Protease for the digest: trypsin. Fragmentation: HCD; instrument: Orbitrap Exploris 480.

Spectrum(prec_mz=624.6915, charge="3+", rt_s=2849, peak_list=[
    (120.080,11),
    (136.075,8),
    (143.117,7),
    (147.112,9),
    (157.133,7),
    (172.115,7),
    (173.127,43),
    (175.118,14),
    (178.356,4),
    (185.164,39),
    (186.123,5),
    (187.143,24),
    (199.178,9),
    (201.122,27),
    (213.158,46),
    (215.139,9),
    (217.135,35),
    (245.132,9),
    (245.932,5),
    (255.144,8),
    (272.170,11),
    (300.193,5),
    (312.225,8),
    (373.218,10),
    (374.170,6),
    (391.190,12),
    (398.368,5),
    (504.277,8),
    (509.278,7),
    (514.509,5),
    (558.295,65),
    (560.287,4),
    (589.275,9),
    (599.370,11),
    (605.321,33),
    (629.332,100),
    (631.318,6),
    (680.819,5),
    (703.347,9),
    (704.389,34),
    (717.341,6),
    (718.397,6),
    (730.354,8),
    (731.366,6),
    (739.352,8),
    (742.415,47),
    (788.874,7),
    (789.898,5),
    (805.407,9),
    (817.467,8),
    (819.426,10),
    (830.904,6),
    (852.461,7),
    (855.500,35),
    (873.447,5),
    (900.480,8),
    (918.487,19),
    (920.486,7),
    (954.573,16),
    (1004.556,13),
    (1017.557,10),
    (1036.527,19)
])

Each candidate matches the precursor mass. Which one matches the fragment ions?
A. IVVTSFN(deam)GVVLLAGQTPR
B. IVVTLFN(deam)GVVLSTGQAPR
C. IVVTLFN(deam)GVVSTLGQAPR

Option A: IVVTSFN(deam)GVVLLAGQTPR. Matched b and y fragment ions: 13 for A, 5 for B and 5 for C.

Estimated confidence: highly likely, 90%
Fragment assignments: {"120.080": "immonium F", "173.127": "internal VT-CO", "175.118": "y1", "185.164": "a2", "201.122": "internal VT", "213.158": "b2", "255.144": "y2-NH3", "272.170": "y2", "312.225": "b3", "373.218": "y3", "558.295": "y5", "629.332": "y6", "742.415": "y7", "819.426": "b8", "855.500": "y8", "900.480": "b9-H2O", "918.487": "b9", "954.573": "y9", "1017.557": "b10"}